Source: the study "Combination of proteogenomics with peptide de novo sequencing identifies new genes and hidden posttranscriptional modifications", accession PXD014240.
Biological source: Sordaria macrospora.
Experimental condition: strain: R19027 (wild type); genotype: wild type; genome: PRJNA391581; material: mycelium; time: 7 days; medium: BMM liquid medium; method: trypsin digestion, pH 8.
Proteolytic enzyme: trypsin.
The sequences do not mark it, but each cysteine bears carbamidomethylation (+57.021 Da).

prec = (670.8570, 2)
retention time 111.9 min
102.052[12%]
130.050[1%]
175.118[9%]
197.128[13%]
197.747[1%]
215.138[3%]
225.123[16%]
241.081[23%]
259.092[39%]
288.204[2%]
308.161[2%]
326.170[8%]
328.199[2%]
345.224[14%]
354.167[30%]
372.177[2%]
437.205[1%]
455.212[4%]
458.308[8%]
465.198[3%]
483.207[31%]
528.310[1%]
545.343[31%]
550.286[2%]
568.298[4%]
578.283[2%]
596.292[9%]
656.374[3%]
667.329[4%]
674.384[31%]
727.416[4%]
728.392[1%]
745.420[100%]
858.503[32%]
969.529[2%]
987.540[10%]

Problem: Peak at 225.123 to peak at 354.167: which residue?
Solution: The step is 129.044; glutamate (E) has residue mass 129.043 and matches it.

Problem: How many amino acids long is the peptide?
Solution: 12 residues in total.

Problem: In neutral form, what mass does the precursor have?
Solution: Neutral mass: 1339.699 Da; formula: (m/z − 1.00728) × 2.

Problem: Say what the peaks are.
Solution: 175.118 y1+, 197.128 a2+, 225.123 b2+, 241.081 int EE-H2O, 259.092 int EE, 288.204 y2+, 326.170 a3+, 328.199 y3-NH3+, 345.224 y3+, 354.167 b3+, 372.177 int LEE, 455.212 a4+, 458.308 y4+, 465.198 b4-H2O+, 483.207 b4+, 528.310 y5-NH3+, 545.343 y5+, 550.286 y10-NH3++, 568.298 a5+, 578.283 b5-H2O+, 596.292 b5+, 656.374 y6-H2O+, 667.329 b6+, 674.384 y6+, 727.416 y7-H2O+, 728.392 y7-NH3+, 745.420 y7+, 858.503 y8+, 969.529 y9-H2O+, 987.540 y9+

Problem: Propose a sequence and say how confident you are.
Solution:
1) [Gln->pyro-Glu]-QLEEIAESLGLR (confidence 99%)

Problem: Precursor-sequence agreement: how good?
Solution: The error is +0.8 ppm relative to the theoretical m/z of 670.8564.

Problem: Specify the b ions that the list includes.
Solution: b2, b3, b4, b5 and b6.

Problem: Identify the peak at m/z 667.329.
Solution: m/z 667.329 is labelled b6+, which refers to the first 6 residues (QLEEIA), charge 1+.